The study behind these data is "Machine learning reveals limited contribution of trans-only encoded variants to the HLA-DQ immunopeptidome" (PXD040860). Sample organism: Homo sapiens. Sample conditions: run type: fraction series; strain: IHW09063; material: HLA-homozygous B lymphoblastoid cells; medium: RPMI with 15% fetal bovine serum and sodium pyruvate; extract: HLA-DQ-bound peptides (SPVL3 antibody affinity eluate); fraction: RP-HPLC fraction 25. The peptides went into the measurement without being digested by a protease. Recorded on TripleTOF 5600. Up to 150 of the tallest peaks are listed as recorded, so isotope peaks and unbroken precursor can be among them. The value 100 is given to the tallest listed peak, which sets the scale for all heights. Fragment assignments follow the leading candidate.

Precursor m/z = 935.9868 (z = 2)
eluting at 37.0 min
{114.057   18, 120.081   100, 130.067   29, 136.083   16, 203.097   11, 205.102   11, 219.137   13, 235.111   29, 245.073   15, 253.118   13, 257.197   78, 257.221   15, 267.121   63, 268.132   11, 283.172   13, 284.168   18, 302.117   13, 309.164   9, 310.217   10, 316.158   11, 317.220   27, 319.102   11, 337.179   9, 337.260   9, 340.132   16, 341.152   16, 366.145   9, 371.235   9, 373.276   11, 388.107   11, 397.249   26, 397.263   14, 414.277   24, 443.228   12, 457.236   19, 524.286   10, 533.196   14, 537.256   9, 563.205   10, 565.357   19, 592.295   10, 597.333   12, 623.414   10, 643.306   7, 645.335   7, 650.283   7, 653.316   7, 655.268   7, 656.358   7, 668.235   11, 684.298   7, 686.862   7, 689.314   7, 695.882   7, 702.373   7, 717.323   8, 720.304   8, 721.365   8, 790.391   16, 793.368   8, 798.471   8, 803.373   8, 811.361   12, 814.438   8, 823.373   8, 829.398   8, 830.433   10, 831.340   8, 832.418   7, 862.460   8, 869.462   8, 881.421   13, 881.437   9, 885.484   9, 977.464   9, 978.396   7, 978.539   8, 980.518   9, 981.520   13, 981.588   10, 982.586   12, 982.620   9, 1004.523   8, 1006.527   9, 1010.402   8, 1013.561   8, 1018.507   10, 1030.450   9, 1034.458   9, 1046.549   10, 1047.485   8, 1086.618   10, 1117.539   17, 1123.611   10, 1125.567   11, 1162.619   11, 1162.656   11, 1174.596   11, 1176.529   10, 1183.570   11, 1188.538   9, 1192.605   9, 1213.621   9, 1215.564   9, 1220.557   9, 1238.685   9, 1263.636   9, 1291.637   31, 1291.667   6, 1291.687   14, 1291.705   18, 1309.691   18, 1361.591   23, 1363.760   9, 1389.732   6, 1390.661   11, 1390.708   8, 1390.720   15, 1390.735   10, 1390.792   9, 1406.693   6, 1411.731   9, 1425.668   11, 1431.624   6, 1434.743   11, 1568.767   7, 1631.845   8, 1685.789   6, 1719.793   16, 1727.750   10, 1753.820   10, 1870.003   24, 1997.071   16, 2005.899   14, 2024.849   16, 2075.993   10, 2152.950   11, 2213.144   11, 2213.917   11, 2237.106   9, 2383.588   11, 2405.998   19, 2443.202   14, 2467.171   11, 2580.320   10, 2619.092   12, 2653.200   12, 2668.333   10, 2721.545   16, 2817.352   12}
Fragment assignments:
120.081 immonium F
235.111 y_2-18
253.118 y_2
284.168 b_3
397.249 b_4
524.286 b_10^2
623.414 b_6
686.862 b_13-18^2
695.882 b_13^2
1162.619 b_11
1291.637 b_12
1361.591 y_12
1390.720 b_13
Proposed sequence: SPVLIIHGTEDEVIDFS
Match probability: 0.99
Alternatives: none in contention
Modifications: none
Theoretical neutral mass: 1869.9360 Da
Mass error: +12.3 ppm
Cleavages seen: 9 of 16
Neutral mass: 1869.959 Da
Order not fixed by the main ion series: S1-V3, H7-E10, I14-D15, F16-S17